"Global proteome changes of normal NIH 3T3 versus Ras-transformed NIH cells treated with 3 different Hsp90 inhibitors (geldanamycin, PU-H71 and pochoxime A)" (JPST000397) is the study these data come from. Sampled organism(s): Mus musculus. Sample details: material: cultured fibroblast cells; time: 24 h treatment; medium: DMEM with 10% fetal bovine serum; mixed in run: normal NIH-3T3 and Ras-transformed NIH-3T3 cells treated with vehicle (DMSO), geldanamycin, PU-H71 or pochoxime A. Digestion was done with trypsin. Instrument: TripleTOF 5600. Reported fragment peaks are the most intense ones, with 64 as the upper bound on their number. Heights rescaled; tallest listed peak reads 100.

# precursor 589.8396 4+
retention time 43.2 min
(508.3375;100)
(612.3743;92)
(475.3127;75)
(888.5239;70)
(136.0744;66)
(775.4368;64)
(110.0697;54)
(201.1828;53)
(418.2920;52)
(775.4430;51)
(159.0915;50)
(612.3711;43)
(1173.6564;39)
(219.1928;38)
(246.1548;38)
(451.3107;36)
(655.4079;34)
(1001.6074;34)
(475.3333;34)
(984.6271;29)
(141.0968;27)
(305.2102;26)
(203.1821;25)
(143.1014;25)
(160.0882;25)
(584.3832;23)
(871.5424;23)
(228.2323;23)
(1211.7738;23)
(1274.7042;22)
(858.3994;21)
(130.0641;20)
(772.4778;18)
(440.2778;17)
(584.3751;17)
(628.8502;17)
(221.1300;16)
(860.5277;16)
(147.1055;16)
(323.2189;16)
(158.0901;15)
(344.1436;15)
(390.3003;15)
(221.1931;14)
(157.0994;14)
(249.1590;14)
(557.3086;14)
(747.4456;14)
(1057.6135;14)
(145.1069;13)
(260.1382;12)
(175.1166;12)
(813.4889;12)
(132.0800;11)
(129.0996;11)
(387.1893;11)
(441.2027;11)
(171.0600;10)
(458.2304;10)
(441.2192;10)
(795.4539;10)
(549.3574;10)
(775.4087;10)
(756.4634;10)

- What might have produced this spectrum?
  (itraq8)-IGHYILGDTLGVGTFGK(itraq8) 0.99

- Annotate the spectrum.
  - 110.07: Imm-H
- 136.07: Imm-Y
- 305.21: whole tag
- 387.19: internal LGDT
- 390.30: a1
- 418.29: b1
- 451.31: y1
- 475.31: b2
- 508.34: y2
- 584.38: a3
- 612.37: b3
- 628.85: b9-18^2
- 655.41: y3
- 747.45: a4
- 756.46: y4
- 775.44: b4
- 795.45: y5-18
- 813.49: y5
- 860.53: a5
- 888.52: b5
- 1001.61: b6
- 1173.66: b8
- 1274.70: b9

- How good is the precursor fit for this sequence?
  Theoretical m/z = 589.8426, thus error = -5.0 ppm.

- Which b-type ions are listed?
  b1, b2, b3, b4, b5, b6, b8 and b9.

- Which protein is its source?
  5'-AMP-activated protein kinase catalytic subunit alpha-1 (Prkaa1, Q5EG47), residues 24 to 40.